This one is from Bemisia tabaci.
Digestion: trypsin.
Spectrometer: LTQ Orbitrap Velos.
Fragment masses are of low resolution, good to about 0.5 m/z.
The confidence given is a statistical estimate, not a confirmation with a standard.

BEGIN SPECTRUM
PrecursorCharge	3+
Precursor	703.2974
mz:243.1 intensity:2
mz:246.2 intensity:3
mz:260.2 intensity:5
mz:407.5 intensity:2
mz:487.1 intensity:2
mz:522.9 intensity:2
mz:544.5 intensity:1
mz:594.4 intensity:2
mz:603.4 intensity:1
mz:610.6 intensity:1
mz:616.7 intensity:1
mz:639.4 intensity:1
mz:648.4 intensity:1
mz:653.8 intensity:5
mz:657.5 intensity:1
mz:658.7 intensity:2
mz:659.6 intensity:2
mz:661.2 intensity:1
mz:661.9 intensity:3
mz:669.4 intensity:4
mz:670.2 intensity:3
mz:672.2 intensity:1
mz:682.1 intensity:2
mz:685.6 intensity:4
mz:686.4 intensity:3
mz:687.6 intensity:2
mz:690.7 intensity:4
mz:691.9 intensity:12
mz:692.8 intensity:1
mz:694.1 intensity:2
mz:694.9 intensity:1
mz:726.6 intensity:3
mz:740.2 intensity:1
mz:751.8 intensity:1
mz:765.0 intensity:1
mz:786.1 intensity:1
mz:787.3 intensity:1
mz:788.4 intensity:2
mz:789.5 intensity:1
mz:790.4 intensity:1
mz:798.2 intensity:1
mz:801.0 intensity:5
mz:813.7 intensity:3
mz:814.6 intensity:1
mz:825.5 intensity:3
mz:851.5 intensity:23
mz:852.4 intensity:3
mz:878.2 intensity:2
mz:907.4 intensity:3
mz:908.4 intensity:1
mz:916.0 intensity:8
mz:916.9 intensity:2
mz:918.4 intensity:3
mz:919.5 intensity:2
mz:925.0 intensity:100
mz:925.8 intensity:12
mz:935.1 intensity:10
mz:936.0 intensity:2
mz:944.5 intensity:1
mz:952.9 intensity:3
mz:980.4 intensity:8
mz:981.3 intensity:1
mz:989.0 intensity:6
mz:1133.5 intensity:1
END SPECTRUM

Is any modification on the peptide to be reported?
Reportable modification: yes; methylthio (MMTS) blocking on C5.

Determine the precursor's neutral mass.
(m/z − 1.00728) × 3 = 2106.870 Da.

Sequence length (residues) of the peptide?
Length: 17 residues.

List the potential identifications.
MQFTC(mmts)EMFHPNIYTDGK
Confidence: 99%
Runners-up: none close

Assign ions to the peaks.
b2	260.2
y11++	661.9
y12++	726.6
y13++	801.0
y14++	851.5
y8	907.4
y8 M+1	908.4
y15-H2O++	916.0
y15++	925.0
b15++	952.9
y16-NH3++ or y16-H2O++	980.4
y16++	989.0

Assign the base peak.
The signal at m/z 925.0 corresponds to y15++, namely the last 15 residues (FTCEMFHPNIYTDGK), charge 2+.

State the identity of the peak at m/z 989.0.
Ion: y16++. m/z: 989.0. Corresponds to the last 16 residues (QFTCEMFHPNIYTDGK), charge 2+.

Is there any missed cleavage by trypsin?
No, none.

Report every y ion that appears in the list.
y8, y11, y12, y13, y14, y15 and y16.